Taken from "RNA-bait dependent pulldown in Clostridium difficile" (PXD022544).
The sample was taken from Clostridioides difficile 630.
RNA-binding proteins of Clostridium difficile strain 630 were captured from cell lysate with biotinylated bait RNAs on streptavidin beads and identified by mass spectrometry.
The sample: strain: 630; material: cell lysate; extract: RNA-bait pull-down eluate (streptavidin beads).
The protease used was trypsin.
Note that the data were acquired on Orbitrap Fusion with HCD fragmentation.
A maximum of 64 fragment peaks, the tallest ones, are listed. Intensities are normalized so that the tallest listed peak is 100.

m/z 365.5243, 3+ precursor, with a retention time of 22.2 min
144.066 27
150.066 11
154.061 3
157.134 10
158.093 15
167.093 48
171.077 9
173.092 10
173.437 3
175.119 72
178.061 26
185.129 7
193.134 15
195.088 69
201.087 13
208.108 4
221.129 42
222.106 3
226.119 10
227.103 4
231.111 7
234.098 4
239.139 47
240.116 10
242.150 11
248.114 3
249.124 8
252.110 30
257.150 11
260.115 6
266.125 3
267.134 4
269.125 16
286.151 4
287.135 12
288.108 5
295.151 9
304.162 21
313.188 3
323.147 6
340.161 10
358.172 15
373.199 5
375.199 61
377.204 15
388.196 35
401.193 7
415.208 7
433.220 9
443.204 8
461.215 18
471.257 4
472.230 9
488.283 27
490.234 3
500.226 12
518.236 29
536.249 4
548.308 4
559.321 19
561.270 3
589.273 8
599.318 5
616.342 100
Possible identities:
#1 [+42.0106]-EIGHGALAER (0.85)
Mods: acetylation on the N-terminus; Formula: C46H75N15O16; Explained intensity: 67%; Bond coverage: 7 of 9; Protein match: Polyribonucleotide nucleotidyltransferase (pnp, Q18BI4); Residues: 402-411; Neutral mass: 1093.551 Da; Residues the ladder does not order: E1-G3
Ions assigned: 144.07: a1, 157.13: int(AL-CO), 158.09: y1-NH3, 167.09: int(GH-CO), 173.09: int(AE-CO), 175.12: y1, 185.13: int(AL), 195.09: int(GH), 201.09: int(AE), 231.11: b4-H2O 2+, 240.12: b4 2+, 242.15: int(GAL), 252.11: int(GHG), 257.15: a2, 266.13: int(HGA), 267.13: b2-H2O, 286.15: y2-H2O, 287.14: y2-NH3, 304.16: y2, 313.19: int(GALA), 323.15: int(GHGA), 358.17: y3-NH3, 375.20: y3, 377.20: y7 2+, 461.22: b4-H2O, 471.26: y4-NH3, 488.28: y4, 518.24: b5-H2O, 536.25: b5, 559.32: y5, 589.27: b6-H2O, 599.32: y6-NH3, 616.34: y6